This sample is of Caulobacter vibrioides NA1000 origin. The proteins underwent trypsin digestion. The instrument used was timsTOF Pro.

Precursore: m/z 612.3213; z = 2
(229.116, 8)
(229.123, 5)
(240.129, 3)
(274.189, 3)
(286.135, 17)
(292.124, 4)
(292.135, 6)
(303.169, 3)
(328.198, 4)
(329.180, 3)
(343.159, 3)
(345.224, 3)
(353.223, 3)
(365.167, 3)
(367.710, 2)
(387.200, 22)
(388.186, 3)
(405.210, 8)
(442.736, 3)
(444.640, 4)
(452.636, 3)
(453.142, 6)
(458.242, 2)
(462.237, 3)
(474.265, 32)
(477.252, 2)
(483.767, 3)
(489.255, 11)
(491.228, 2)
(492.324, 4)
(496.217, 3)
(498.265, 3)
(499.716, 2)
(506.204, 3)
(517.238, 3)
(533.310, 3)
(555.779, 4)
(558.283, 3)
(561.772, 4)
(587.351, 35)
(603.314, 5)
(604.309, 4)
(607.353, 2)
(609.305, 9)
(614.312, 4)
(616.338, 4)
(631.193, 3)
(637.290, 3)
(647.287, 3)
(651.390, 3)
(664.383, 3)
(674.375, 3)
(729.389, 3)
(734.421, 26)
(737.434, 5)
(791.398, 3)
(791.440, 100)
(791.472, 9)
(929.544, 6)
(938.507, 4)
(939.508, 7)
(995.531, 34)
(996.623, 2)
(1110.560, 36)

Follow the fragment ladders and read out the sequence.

The precursor sits at m/z 612.3213 with charge 2+, so the neutral mass is 1222.628 Da.

y series, read from the C-terminus, starting from water plus a proton (19.018):
y2 274.189: +255.171 = a gap that may be R + V (this step gives no order)
y3 345.224: +71.035 = A
y4 474.265: +129.041 = E
y5 587.351: +113.086 = L/I
y6 734.421: +147.070 = F
y7 791.440: +57.019 = G
y8 938.507: +147.067 = F
y9 995.531: +57.024 = G
y10 1110.560: +115.029 = D
Mass difference, last y ion to MH+: 113.08 = L/I

From a start of one proton (1.007), the b ions read from the N-terminal end:
b2 229.116: +228.109 = a gap that may be D + L/I, or E + V, or M + P (this step gives no order)
b3 286.135: +57.019 = G
b ion 637.290: +351.155 = residues not identified by this step

These steps get as far as LDGFGFLEA<gap 255.171>, leaving the gaps open. Any L could be I.

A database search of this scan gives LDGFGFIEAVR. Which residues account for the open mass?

VR accounts for the 255.171 gap (calc. 255.170).
Its calculated mass is 1222.635 Da, and the precursor gives 1222.628.

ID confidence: 99%
Matched peaks:
229.116 → b2+
274.189 → y2+
286.135 → b3+
328.198 → y3-NH3+
345.224 → y3+
367.710 → y6++
474.265 → y4+
489.255 → y9-H2O++
498.265 → y9++
555.779 → y10++
587.351 → y5+
603.314 → p-H2O++
609.305 → a6+
637.290 → b6+
734.421 → y6+
791.440 → y7+
938.507 → y8+
995.531 → y9+
1110.560 → y10+